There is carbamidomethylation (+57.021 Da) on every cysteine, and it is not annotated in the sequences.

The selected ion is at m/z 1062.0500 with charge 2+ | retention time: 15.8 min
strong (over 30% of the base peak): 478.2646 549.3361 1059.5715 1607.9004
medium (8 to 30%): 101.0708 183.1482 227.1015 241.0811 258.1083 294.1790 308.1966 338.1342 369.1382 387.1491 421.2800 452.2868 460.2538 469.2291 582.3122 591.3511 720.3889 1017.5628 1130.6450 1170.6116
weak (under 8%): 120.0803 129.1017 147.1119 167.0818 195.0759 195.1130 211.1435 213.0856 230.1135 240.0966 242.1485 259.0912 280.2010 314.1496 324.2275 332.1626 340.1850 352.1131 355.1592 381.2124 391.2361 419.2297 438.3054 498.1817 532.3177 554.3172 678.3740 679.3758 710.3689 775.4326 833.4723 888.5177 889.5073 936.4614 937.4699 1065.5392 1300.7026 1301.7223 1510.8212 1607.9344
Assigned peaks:
| m/z | ion |
|---|---|
| 147.1119 | y1 |
| 294.1790 | y2 |
| 381.2124 | y3 |
| 478.2646 | y4 |
| 591.3511 | y5 |
| 720.3889 | y6 |
| 833.4723 | y7 |
| 1059.5715 | y9 |
| 1300.7026 | y11 |
| 1607.9004 | y14 |
| 259.0912 | b2 |
| 387.1491 | b3 |
| 936.4614 | b8 |
| 129.1017 | y1-H2O |
| 460.2538 | y4-H2O |
| 1170.6116 | y10-NH3 |
| 241.0811 | b2-H2O |
| 369.1382 | b3-H2O |
| 498.1817 | b4-H2O |
| 183.1482 | int(PI-CO) |
| 195.1130 | int(PP) |
| 211.1435 | int(PI) |
| 227.1015 | int(EP) |
| 230.1135 | int(EQ-CO) |
| 240.0966 | int(EQ-H2O) |
| 242.1485 | int(LQ) |
| 258.1083 | int(EQ) |
| 308.1966 | int(PPI) |
| 324.2275 | int(PIL) |
| 340.1850 | int(PEI) |
| 355.1592 | int(QEP) |
| 421.2800 | int(PPIL) |
| 452.2868 | int(PILQ) |
| 469.2291 | int(PEIE) |
| 549.3361 | int(PPILQ) |
| 582.3122 | int(PEIEI) |
| 678.3740 | int(PILQPE) |
| 101.0708 | imm. Q |
| 120.0803 | imm. F |
| 937.4699 | b8 isotope |
ID: EEQEPPILQPEIEIPSFK
Reliability: near certain
Also possible: none in contention
Elemental formula: C97H151N21O32
Calculated mass: 2122.0834 Da
Precursor error: +1.0 ppm
Matched intensity: 79%
Bond coverage: 13 of 17
Neutral mass: 2122.085 Da
Order not fixed by the main ion series: P5-I7, P10-E11

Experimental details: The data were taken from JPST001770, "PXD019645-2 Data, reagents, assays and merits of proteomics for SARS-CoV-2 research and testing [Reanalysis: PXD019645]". The proteins underwent trypsin digestion. The spectra were recorded on Orbitrap Fusion Lumos.